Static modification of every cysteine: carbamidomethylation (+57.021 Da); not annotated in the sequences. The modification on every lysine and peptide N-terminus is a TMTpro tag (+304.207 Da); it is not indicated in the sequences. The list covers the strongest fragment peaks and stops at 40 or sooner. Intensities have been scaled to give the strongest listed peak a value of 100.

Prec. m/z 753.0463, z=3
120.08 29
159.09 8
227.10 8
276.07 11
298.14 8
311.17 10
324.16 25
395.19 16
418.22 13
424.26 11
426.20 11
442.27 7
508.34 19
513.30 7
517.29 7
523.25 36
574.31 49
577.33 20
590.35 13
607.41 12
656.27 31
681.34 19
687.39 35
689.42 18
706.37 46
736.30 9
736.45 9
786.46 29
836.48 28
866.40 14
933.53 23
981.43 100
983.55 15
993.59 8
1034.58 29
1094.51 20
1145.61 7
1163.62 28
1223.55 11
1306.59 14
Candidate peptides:
  GTNECDIETFVLGVWGR | 0.99
Modified residues: only the fixed ones | Elemental formula: C93[13C]7H154N24[15N]2O31S | Calculated monoisotopic mass: 2256.1170 Da | Explained intensity: 61% | Backbone bonds with an ion: 12 of 16 | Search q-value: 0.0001 | Protein: Tubulointerstitial nephritis antigen-like (Tinagl1, A6ISN5) | Precursor neutral mass: 2256.117 Da | Residues whose order the peaks leave open: G1-N3, W15-R17
Matched peaks: F immonium (120.08) | W immonium (159.09) | internal-CD (276.07) | y3 (418.22) | y4 (517.29) | y5 (574.31) | b3 (577.33) | y6 (687.39) | b4 (706.37) | y7 (786.46) | b5 (866.40) | y8 (933.53) | b6 (981.43) | y9 (1034.58) | b7 (1094.51) | y10-H2O (1145.61) | y10 (1163.62) | b8 (1223.55) | b9-H2O (1306.59)

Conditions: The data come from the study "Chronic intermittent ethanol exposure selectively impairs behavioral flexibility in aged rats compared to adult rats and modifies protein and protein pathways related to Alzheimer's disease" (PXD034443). Taxonomy: Rattus norvegicus. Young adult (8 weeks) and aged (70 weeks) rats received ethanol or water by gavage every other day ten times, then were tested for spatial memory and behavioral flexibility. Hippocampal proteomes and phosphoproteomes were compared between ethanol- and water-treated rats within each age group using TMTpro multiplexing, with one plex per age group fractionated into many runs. Sample details: material: hippocampus; time: aged (70 weeks old at start); tmt mix: ethanol gavage and water gavage rats; fraction: 3. For digestion, trypsin was used. The data come from Q Exactive HF.